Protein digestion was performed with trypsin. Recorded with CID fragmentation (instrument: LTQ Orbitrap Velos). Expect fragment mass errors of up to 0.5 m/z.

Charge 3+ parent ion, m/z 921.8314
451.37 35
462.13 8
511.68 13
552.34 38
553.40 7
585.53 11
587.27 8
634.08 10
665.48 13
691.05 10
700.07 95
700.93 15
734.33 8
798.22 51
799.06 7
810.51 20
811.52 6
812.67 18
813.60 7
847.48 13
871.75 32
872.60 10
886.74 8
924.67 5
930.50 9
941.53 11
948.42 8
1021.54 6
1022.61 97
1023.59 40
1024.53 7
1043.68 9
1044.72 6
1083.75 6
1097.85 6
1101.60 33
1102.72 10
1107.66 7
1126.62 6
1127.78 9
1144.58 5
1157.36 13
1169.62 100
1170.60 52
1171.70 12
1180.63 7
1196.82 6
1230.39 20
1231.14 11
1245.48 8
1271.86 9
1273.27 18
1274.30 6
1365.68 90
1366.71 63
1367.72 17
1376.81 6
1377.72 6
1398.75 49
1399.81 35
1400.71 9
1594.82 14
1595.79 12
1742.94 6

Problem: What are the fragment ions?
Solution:
ion	m/z
y1 +K[+304.2054]	451.37
y2 +T	552.34
y3 +L	665.48
y4 +F	812.67
y5 +E	941.53
y6 +C[+57.0215]	1101.60
y9 +PSI	1398.75
y9^2+	700.07
y11 +PV	1594.82
y11^2+	798.22
y12^2+ +F	871.75
b4	810.51
b6 +IV	1022.61
b7 +F	1169.62
b7^2+	585.53
b8^2+ +P	634.08
b9 +V	1365.68
b17^2+	1157.36
y5-17	924.67
y7-18	1196.82
y9-18^2+	691.05
b4 iso1	811.52
y4 iso1	813.60
b6 iso1	1023.59
y6 iso1	1102.72
b7 iso1	1170.60
b9 iso1	1366.71
y9 iso1	1399.81
y11 iso1	1595.79

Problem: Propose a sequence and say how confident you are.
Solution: [+304.2054]-TM[+15.9949]EQIVFPVPSIC[+57.0215]EFLTK[+304.2054]
Confidence: confident
Also possible: n/a

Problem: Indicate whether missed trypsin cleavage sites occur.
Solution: No site was missed.

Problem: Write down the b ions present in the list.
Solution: b4, b6, b7, b8, b9 and b17.

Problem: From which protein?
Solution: Inositol 1,4,5-trisphosphate-gated calcium channel ITPR1 (Itpr1, P29994, Rattus norvegicus), residues 2204 to 2221.